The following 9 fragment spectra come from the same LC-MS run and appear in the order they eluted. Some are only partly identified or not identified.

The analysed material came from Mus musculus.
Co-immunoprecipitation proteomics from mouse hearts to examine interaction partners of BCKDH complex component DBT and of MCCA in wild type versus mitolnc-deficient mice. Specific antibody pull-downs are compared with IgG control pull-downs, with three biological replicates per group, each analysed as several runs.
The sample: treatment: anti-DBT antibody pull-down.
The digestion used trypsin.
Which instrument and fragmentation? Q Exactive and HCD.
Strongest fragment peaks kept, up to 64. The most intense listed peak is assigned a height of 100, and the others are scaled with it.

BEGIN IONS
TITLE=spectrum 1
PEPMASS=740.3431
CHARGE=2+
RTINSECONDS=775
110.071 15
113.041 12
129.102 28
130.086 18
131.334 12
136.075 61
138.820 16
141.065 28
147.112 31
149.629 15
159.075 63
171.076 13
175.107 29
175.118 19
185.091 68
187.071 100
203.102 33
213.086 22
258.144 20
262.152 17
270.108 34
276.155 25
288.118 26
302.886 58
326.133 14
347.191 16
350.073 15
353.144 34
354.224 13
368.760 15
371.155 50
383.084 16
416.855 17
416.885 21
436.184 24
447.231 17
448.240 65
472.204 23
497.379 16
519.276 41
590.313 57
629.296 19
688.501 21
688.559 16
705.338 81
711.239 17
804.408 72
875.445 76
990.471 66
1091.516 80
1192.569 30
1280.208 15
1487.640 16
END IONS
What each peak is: 147.11 (y1) | 276.16 (y2) | 347.19 (y3) | 448.24 (y4) | 519.28 (y5) | 590.31 (y6) | 705.34 (y7) | 804.41 (y8) | 875.45 (y9) | 990.47 (y10) | 1091.52 (y11) | 1192.57 (y12) | 187.07 (b2) | 288.12 (b3) | 129.10 (y1-H2O) | 130.09 (y1-NH3) | 258.14 (y2-H2O) | 270.11 (b3-H2O) | 371.16 (b4-H2O) | 472.20 (b5-H2O) | 159.08 (a2) | 175.11 (int TT-CO) | 185.09 (int TT-H2O) | 203.10 (int TT)
Ranked matches:
1. GETTTDAVDAATAEK: favoured

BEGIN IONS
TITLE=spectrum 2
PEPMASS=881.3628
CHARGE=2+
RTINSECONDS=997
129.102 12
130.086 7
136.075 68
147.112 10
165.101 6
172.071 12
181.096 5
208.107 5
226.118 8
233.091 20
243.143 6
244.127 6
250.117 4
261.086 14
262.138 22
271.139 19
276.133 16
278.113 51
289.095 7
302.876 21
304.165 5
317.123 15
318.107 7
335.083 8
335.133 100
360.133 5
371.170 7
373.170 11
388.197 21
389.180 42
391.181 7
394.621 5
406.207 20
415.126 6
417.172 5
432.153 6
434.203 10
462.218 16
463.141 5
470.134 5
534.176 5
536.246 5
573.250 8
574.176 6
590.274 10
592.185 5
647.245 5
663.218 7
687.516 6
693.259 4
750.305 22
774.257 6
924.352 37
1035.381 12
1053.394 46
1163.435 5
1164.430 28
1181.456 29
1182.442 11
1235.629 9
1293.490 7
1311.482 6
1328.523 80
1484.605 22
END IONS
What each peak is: 147.11 (y1) | 262.14 (y2) | 391.18 (y3) | 462.22 (y4) | 590.27 (y5) | 750.31 (y6) | 924.35 (y7) | 1053.39 (y8) | 1181.46 (y9) | 1328.52 (y10) | 1484.61 (y12) | 278.11 (b2) | 335.13 (b3) | 434.20 (b4) | 129.10 (y1-H2O) | 130.09 (y1-NH3) | 244.13 (y2-H2O) | 373.17 (y3-H2O) | 573.25 (y5-NH3) | 1035.38 (y8-H2O) | 1163.44 (y9-H2O) | 1164.43 (y9-NH3) | 1311.48 (y10-NH3) | 261.09 (b2-NH3) | 317.12 (b3-H2O) | 318.11 (b3-NH3) | 417.17 (b4-NH3) | 250.12 (a2) | 406.21 (a4) | 172.07 (int NG) | 271.14 (int NGV) | 276.13 (int FQ) | 289.10 (int C[Carbamidomethyl]Q) | 304.17 (int GVF) | 335.08 (int C[Propionamide]C[Carbamidomethyl]) | 360.13 (int C[Carbamidomethyl]QA) | 432.15 (int QEC[Propionamide]) | 463.14 (int C[Propionamide]C[Carbamidomethyl]Q) | 534.18 (int C[Propionamide]C[Carbamidomethyl]QA) | 592.19 (int QEC[Propionamide]C[Carbamidomethyl]) | 136.08 (imm Y)
Ranked matches:
1. YNGVFQEC[Propionamide]C[Carbamidomethyl]QAEDK: probable
Formula: C73H108N20O27S2
From protein: Albumin (ALB, P02769)
Taxon: Bos taurus

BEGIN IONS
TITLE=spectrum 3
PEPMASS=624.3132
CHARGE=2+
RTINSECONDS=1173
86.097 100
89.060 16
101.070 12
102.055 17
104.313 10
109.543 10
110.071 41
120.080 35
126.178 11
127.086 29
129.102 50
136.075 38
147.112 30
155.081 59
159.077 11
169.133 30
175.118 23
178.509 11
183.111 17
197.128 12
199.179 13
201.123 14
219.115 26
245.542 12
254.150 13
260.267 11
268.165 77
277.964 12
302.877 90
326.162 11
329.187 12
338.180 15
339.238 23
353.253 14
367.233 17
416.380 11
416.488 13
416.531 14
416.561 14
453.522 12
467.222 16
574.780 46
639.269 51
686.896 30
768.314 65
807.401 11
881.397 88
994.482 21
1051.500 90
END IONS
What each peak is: 175.12 (y1) | 338.18 (y2) | 467.22 (y3) | 639.27 (y5) | 768.31 (y6) | 881.40 (y7) | 994.48 (y8) | 1051.50 (y9) | 574.78 (y10++) | 197.13 (b2) | 254.15 (b3) | 367.23 (b4) | 169.13 (a2) | 339.24 (a4) | 127.09 (int PG-CO) | 155.08 (int PG) | 268.17 (int PGL) | 86.10 (imm L/I) | 102.06 (imm E) | 136.08 (imm Y)
Ranked matches:
1. VPGLIEGN[Deamidated]EYR: secure
Formula: C55H86N14O19
From protein: Titin (Ttn, A2ASS6)
Taxon: Mus musculus

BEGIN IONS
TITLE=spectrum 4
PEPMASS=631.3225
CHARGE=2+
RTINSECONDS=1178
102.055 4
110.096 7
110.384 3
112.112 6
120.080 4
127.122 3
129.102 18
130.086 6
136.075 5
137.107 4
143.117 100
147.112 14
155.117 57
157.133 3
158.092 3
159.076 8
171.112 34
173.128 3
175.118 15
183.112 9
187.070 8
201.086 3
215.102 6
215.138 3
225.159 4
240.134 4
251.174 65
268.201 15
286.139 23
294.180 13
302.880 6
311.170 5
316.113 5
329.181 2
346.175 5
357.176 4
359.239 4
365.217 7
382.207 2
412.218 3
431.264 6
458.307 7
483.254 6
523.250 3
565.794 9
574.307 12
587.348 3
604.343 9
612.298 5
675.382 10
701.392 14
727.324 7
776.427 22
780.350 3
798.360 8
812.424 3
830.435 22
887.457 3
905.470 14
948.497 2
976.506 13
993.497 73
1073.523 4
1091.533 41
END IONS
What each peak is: 147.11 (y1) | 294.18 (y2) | 365.22 (y3) | 604.34 (y5) | 675.38 (y6) | 776.43 (y7) | 905.47 (y8) | 976.51 (y9) | 1091.53 (y10) | 171.11 (b2) | 286.14 (b3) | 357.18 (b4) | 129.10 (y1-H2O) | 130.09 (y1-NH3) | 887.46 (y8-H2O) | 1073.52 (y10-H2O) | 143.12 (a2) | 329.18 (a4) | 159.08 (int DA-CO) | 187.07 (int DA) | 201.09 (int AE) | 215.10 (int VD) | 240.13 (int E[Dehydrated]K) | 311.17 (int AE[Dehydrated]K) | 316.11 (int DAE) | 382.21 (int AE[Dehydrated]KA) | 412.22 (int TAE[Dehydrated]K) | 102.06 (imm E) | 120.08 (imm F)
Ranked matches:
1. AVDAETAE[Dehydrated]KAFK: favoured

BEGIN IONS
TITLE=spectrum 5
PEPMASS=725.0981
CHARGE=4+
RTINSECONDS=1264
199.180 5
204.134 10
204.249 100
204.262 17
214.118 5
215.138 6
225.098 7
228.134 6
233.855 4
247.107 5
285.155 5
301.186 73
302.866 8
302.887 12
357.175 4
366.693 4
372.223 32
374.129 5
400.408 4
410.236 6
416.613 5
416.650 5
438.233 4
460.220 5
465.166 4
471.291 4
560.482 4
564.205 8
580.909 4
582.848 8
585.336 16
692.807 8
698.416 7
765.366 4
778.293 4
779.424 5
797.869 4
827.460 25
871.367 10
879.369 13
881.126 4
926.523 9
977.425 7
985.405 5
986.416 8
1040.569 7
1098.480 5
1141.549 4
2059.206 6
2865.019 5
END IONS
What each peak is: 204.13 (y2) | 301.19 (y3) | 372.22 (y4) | 471.29 (y5) | 585.34 (y6) | 698.42 (y7) | 827.46 (y8) | 926.52 (y9) | 1040.57 (y10) | 985.41 (b8) | 1098.48 (b9) | 692.81 (b12++) | 879.37 (b16++) | 247.11 (b4-NH3++) | 225.10 (a2) | 214.12 (int VN) | 215.14 (int LT) | 228.13 (int IN) | 285.16 (int NVA) | 357.18 (int EIN) | 374.13 (int NSGD) | 460.22 (int MSQL) | 986.42 (b8 13C)
Ranked matches:
1. N[Deamidated]HKEEMSQLTGQNSGDVNVEINVAPGK with an M+1 precursor: probable
Formula: C119H194N36O46S
From protein: Keratin, type I cytoskeletal 9 (KRT9, P35527)
Taxon: Homo sapiens

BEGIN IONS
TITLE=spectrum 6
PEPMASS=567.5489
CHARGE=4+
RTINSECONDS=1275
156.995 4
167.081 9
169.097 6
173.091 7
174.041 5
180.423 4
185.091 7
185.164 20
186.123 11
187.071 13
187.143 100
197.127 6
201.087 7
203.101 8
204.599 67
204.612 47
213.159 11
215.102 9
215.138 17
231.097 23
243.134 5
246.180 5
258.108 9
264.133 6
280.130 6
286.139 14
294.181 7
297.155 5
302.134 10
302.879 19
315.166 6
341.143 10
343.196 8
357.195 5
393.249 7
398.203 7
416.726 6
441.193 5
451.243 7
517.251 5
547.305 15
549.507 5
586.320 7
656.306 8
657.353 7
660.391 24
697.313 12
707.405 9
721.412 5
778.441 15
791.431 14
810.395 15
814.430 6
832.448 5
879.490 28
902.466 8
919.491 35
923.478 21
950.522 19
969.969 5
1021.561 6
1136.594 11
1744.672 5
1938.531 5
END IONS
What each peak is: 294.18 (y2) | 393.25 (y3) | 197.13 (y3++) | 707.41 (y5) | 778.44 (y6) | 879.49 (y7) | 950.52 (y8) | 1021.56 (y9) | 1136.59 (y10) | 215.14 (b2) | 832.45 (b8) | 416.73 (b8++) | 357.20 (b7-H2O++) | 814.43 (b8-H2O) | 187.14 (a2) | 258.11 (int DAA) | 286.14 (int AVD) | 297.16 (int KGE-H2O) | 302.13 (int TEA) | 315.17 (int KGE)
Ranked matches:
1. TLKGETTTEAVDAATAEK[Carbamidomethyl]VFK: favoured

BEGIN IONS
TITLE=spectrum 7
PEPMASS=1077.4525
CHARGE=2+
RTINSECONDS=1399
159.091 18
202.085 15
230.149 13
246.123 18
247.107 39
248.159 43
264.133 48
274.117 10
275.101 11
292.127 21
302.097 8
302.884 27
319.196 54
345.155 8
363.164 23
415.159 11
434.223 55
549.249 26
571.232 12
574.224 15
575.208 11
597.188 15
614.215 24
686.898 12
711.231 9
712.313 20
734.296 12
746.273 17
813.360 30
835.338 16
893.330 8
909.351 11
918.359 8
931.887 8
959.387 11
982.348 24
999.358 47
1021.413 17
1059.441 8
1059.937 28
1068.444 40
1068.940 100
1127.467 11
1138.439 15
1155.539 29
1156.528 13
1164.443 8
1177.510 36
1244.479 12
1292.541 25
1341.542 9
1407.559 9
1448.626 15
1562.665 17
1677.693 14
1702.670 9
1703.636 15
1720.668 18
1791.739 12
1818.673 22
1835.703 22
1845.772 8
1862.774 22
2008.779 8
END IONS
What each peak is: 248.16 (y2) | 319.20 (y3) | 434.22 (y4) | 571.23 (y5) | 734.30 (y6) | 835.34 (y7) | 1021.41 (y8) | 1177.51 (y10) | 1292.54 (y11) | 1448.63 (y13) | 1562.67 (y14) | 1677.69 (y15) | 1791.74 (y16) | 1862.77 (y17) | 931.89 (y17++) | 292.13 (b2) | 363.16 (b3) | 1720.67 (b15) | 1835.70 (b16) | 230.15 (y2-H2O) | 274.12 (b2-H2O) | 275.10 (b2-NH3) | 345.16 (b3-H2O) | 574.22 (b5-H2O) | 575.21 (b5-NH3) | 746.27 (b7-NH3) | 959.39 (b9-H2O) | 1702.67 (b15-H2O) | 1818.67 (b16-NH3) | 264.13 (a2) | 1068.44 (p-H2O++) | 1068.94 (p-NH3++) | 159.09 (imm W)
Ranked matches:
1. QYANDNGVDGVWTYDDATK, carrying a sodium ion in place of a proton (+21.982 Da) at an undetermined site: probable
From protein: Immunoglobulin G-binding protein G (spg, P06654)
Taxon: Streptococcus sp.

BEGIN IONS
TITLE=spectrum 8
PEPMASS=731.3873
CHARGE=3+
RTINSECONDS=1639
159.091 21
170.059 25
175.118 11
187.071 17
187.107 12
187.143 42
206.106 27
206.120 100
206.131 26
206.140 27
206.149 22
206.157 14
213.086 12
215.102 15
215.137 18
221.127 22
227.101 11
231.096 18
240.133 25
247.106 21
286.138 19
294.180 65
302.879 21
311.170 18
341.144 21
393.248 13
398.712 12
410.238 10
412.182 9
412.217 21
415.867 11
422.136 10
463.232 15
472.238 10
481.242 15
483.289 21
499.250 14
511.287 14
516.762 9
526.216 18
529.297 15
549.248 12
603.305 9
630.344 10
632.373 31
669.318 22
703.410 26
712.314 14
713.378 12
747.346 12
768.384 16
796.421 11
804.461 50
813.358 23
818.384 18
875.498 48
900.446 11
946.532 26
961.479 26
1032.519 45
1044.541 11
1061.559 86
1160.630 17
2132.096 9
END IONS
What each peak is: 294.18 (y2) | 393.25 (y3) | 632.37 (y5) | 703.41 (y6) | 804.46 (y7) | 875.50 (y8) | 946.53 (y9) | 1061.56 (y10) | 1160.63 (y11) | 215.14 (b2) | 529.30 (b5) | 630.34 (b6) | 961.48 (b9) | 481.24 (b9++) | 1032.52 (b10) | 516.76 (b10++) | 900.45 (b18++) | 1044.54 (y10-NH3) | 511.29 (b5-H2O) | 713.38 (b7-H2O) | 472.24 (b9-H2O++) | 187.14 (a2) | 187.07 (int GE) | 187.11 (int VD-CO) | 213.09 (int ET-H2O) | 215.10 (int VD) | 231.10 (int ET) | 240.13 (int E[Dehydrated]K) | 286.14 (int AVD) | 311.17 (int AE[Dehydrated]K) | 410.24 (int AE[Dehydrated]KV) | 412.22 (int TAE[Dehydrated]K)
Ranked matches:
1. TLKGETTTEAVDAATAE[Dehydrated]KVFK: outside chance

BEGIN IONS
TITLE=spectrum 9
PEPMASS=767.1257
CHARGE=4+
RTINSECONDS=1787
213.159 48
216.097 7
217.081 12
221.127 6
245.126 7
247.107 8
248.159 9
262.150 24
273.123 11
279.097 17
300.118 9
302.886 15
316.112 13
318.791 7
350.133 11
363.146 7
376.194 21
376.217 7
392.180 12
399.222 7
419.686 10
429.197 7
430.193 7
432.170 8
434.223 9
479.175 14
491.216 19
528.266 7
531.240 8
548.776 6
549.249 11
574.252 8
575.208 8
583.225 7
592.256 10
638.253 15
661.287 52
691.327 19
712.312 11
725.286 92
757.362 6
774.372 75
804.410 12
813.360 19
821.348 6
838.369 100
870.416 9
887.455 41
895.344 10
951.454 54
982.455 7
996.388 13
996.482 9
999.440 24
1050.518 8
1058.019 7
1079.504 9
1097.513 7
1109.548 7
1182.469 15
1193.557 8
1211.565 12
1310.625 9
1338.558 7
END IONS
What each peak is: 262.15 (y2) | 376.19 (y3) | 491.22 (y4) | 638.25 (y5) | 725.29 (y6) | 363.15 (y6++) | 838.37 (y7) | 419.69 (y7++) | 951.45 (y8) | 1050.52 (y9) | 213.16 (b2) | 376.22 (b3) | 691.33 (b6) | 804.41 (b7) | 245.13 (y2-NH3) | 574.25 (y5-CH4SO) | 661.29 (y6-CH4SO) | 774.37 (y7-CH4SO) | 821.35 (y7-NH3) | 887.46 (y8-CH4SO) | 216.10 (int SQ) | 217.08 (int TD) | 279.10 (int YD) | 316.11 (int DAE) | 350.13 (int YDA) | 392.18 (int LYD) | 429.20 (int DAEI) | 430.19 (int DTNV) | 432.17 (int TDTN) | 479.18 (int YDAE)
Ranked matches:
1. VLYDAEISQIHQSVTDTNVILSM[Oxidation]DNSR with an M+1 precursor: probable
Formula: C129H210N36O48S
From protein: Keratin, type II cytoskeletal 2 epidermal (KRT2, P35908)
Taxon: Homo sapiens